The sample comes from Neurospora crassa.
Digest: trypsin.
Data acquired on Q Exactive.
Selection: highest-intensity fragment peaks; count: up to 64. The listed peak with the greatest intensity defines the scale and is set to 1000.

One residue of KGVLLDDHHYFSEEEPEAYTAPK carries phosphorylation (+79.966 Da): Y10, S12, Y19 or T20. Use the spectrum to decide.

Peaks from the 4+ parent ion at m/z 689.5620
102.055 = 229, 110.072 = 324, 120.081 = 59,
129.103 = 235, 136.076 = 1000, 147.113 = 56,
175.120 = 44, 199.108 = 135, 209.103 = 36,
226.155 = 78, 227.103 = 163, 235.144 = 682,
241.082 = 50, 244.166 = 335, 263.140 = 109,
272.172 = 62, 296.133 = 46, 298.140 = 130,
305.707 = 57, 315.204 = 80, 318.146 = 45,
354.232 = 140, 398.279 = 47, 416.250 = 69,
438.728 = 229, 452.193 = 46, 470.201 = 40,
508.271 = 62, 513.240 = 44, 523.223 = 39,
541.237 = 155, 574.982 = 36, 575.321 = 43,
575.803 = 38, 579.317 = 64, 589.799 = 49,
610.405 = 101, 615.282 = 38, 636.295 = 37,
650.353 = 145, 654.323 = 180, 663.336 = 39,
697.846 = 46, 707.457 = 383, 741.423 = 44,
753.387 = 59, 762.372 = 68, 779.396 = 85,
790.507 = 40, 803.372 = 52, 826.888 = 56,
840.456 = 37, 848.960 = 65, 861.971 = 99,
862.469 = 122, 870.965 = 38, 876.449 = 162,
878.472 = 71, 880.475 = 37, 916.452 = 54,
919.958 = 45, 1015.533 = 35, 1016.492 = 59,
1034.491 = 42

Modification site S12, peptide KGVLLDDHHYFS[Phospho]EEEPEAYTAPK. b10^2+ at 589.799 and b11^2+ at 663.336 can be explained by S12 but not by Y10. Ion(s) y8^2+ at 438.728, b13^3+ at 541.237 and y8 at 876.449: match for S12, no match for Y19. Judged by y8^2+ at 438.728, b13^3+ at 541.237 and y8 at 876.449, the fit is to S12 and not to T20.

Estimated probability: 99%
What each peak is:
- 136.08: imm Y
- 244.17: y2
- 110.07: imm H
- 129.10: y1-H2O
- 102.06: imm E
- 438.73: y8^2+
- 227.10: int EP
- 876.45: y8
- 541.24: b13^3+
- 650.35: y6
- 199.11: int EP-CO
- 298.14: int PEA
- 779.40: y7
- 315.20: y3
- 226.16: y2-H2O
- 878.47: b8
- 416.25: y4
- 762.37: y7-NH3
- 579.32: y5
- 508.27: b9^2+
- 120.08: imm F
- 147.11: y1
- 826.89: b14-H3PO4^2+
- 589.80: b10^2+
- 398.28: b4
- 697.85: b12-H3PO4^2+
- 741.42: b7
- 663.34: b11^2+
- 1015.53: b9